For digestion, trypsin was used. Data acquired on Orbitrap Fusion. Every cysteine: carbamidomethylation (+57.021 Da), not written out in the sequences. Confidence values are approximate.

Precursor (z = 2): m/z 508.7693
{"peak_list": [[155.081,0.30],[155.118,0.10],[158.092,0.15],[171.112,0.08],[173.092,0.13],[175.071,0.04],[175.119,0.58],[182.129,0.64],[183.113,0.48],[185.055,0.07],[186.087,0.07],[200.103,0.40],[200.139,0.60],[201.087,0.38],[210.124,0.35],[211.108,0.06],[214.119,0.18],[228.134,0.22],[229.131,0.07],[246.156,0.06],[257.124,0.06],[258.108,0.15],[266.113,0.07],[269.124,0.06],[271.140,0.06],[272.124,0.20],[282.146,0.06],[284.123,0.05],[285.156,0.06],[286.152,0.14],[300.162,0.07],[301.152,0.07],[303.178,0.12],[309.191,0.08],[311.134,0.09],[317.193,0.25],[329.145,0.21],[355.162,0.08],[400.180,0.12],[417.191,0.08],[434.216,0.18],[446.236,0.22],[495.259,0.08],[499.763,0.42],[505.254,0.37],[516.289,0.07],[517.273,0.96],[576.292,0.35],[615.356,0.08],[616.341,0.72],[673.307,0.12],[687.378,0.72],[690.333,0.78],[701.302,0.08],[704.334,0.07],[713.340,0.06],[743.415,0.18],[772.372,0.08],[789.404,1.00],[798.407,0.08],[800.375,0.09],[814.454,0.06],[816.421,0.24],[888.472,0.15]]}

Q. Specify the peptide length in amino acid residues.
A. It contains 9 residues.

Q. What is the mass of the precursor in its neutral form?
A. By the relation M = (m/z − 1.00728) × 2, M is 1015.524 Da.

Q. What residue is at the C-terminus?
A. Arginine, symbol R.

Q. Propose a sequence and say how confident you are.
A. QVVNAAMQR
Certainty: secure, 99%
Could also be: none found

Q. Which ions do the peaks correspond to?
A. y1 at 175.119; y2 at 303.178; y3 at 434.216; y4 at 505.254; y5 at 576.292; y6 at 690.333; y7 at 789.404; y8 at 888.472; b2 at 228.134; y1-NH3 at 158.092; y2-NH3 at 286.152; y3-NH3 at 417.191; y6-NH3 at 673.307; y7-NH3 at 772.372; b2-H2O at 210.124; b2-NH3 at 211.108; b3-H2O at 309.191; b5-NH3 at 495.259; a2 at 200.139; parent-H2O 2+ at 499.763; internal NA at 186.087; internal VN at 214.119; internal NAA at 257.124; internal VNA at 285.156
Likely interfering peptide: AGAEAVAEAAR (2+), giving b3 at 200.103; y2 at 246.156; y3 at 317.193; b4 at 329.145; b5 at 400.180; y4 at 446.236; y5 at 517.273; y6 at 616.341; y7 at 687.378; y8 at 816.421